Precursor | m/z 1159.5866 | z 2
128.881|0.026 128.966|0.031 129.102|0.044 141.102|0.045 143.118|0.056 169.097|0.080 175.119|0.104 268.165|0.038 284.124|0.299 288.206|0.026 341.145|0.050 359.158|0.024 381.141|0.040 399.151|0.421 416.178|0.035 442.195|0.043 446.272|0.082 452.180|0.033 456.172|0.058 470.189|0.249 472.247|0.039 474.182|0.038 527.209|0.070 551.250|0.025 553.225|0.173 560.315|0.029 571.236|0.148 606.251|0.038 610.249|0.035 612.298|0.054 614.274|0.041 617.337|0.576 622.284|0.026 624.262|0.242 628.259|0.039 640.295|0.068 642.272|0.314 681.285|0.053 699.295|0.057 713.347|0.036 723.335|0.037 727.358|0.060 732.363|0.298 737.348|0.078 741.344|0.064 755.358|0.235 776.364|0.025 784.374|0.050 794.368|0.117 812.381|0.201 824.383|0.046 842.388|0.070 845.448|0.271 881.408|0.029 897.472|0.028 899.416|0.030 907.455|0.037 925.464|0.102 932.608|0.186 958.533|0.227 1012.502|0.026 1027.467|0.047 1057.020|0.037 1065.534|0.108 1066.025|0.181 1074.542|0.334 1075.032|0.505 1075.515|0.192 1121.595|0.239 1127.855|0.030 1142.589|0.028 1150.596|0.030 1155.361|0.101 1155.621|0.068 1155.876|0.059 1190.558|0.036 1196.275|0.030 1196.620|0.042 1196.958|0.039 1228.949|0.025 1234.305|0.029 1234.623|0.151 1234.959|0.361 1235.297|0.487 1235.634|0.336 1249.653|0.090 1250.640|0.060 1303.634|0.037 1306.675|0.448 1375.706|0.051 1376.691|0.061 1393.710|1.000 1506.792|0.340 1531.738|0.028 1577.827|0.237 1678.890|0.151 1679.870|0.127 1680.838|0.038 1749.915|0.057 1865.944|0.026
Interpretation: GIPADDATAISGQYLLDGNGTIR
Est. probability: 0.99
Alternatives: n/a
Mods: none | Chemical formula: C99H160N28O36 | Bond coverage: 18 of 22 | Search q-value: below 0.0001 | Protein: Polysaccharide export protein (Amuc_1414, B2UKW4) | Protein's organism: Akkermansia muciniphila | Measured neutral mass: 2317.159 Da
Annotated peaks: 141.102 (int(PA-CO)), 143.118 (a2), 169.097 (int(PA)), 175.119 (y1), 268.165 (b3), 284.124 (int(PAD)), 288.206 (y2), 359.158 (int(DATA)), 399.151 (int(PADD)), 446.272 (y4), 470.189 (int(PADDA)), 551.250 (b6-H2O), 560.315 (y5), 571.236 (int(PADDAT)), 612.298 (a7), 617.337 (y6), 622.284 (b7-H2O), 640.295 (b7), 713.347 (a8), 723.335 (b8-H2O), 732.363 (y7), 741.344 (b8), 794.368 (b9-H2O), 812.381 (b9), 845.448 (y8), 897.472 (a10), 907.455 (b10-H2O), 925.464 (b10), 958.533 (y9), 1012.502 (b11), 1065.534 (y21-H2O++), 1066.025 (y21-NH3++), 1074.542 (y21++), 1121.595 (y10), 1249.653 (y11), 1306.675 (y12), 1375.706 (y13-H2O), 1376.691 (y13-NH3), 1393.710 (y13), 1506.792 (y14), 1577.827 (y15), 1678.890 (y16), 1749.915 (y17)

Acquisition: This sample is of Akkermansia muciniphila ATCC BAA-835 origin. Sample details: strain: MucT (ATCC BAA-835); material: cells; medium: basal medium; treatment: vehicle control; time: 12 h. The digesting enzyme was trypsin. Fragment spectra were generated by HCD and measured on Orbitrap Exploris 480.